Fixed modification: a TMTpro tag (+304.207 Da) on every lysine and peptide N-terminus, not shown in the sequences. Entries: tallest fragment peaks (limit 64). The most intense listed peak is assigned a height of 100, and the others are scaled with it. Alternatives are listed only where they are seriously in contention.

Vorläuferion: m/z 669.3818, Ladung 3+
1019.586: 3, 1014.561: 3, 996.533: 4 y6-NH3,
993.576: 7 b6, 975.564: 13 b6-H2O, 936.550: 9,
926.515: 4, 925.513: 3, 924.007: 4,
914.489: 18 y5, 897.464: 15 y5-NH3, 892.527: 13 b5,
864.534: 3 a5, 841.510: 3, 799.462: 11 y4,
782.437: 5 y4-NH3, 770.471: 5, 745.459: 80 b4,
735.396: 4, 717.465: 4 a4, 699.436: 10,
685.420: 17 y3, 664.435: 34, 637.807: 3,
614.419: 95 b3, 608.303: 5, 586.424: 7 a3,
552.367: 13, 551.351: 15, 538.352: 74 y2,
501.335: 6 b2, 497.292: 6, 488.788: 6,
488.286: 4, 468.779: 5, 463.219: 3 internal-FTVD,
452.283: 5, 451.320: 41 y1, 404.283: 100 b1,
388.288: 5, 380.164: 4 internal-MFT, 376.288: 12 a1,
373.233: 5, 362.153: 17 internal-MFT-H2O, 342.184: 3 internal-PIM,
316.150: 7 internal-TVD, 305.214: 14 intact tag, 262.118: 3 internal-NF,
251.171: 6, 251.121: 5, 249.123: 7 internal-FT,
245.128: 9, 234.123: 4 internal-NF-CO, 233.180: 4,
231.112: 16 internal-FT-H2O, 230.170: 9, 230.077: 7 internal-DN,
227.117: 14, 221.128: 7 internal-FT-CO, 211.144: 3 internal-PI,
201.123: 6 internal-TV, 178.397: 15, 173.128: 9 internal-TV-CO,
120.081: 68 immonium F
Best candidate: VPIMFTVDNFSK
Assignment confidence: secure
Could also be: n/a
Mods: only the fixed ones
Explained intensity: 77%
Protein: Small ribosomal subunit protein mS29 (RSM23, Q01163)
Position in protein: 285-296
Organism: Saccharomyces cerevisiae
Neutral mass: 2005.124 Da
Residues whose order the peaks leave open: none

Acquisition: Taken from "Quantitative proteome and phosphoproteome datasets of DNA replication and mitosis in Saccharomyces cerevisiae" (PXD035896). Source species: Saccharomyces cerevisiae. Conditions of this sample: strain: W303; material: cells; genotype: wild type; medium: YEPD (yeast extract, peptone, glucose); method: TMT isobaric labelling. Enzyme: trypsin. Note that fragmentation was by HCD.